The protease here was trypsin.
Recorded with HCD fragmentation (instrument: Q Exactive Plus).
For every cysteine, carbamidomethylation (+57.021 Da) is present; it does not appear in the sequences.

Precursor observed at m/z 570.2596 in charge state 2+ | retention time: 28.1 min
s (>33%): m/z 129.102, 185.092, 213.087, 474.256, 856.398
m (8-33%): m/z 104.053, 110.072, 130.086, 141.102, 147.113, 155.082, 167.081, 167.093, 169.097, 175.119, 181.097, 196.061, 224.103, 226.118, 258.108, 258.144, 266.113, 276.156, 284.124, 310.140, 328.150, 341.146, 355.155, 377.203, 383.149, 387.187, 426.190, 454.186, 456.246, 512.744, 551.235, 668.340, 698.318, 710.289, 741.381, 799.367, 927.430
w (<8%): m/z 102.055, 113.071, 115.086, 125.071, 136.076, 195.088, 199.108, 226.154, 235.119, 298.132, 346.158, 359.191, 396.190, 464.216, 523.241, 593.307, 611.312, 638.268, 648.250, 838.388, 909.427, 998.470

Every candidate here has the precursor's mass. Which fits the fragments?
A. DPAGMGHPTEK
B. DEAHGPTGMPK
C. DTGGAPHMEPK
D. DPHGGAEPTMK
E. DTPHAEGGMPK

Best fit: A
A count of matched b and y ions gives 14 for A, 2 for B, 2 for C, 5 for D and 2 for E.

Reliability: 99%
Assigned peaks: 474.256 = y4; 185.092 = a2; 213.087 = b2; 856.398 = y8; 129.102 = y1-18; 927.430 = y9; 110.072 = imm. H; 284.124 = b3; 668.340 = y6; 266.113 = b3-18; 147.113 = y1; 341.146 = b4; 456.246 = y4-18; 141.102 = internal PA-28; 383.149 = internal GMGH; 276.156 = y2; 169.097 = internal PA; 167.093 = internal GH-28; 258.144 = y2-18; 377.203 = y3; 226.118 = internal PAG; 130.086 = y1-17; 310.140 = internal PTE-18; 328.150 = internal PTE; 799.367 = y7; 512.744 = y10^2; 104.053 = imm. M; 181.097 = internal PT-18; 235.119 = internal HP; 195.088 = internal GH; 102.055 = imm. E; 593.307 = y5-18; 909.427 = y9-18; 838.388 = y8-18; 611.312 = y5; 648.250 = b7-18; 199.108 = internal PT; 359.191 = y3-18; 464.216 = y9^2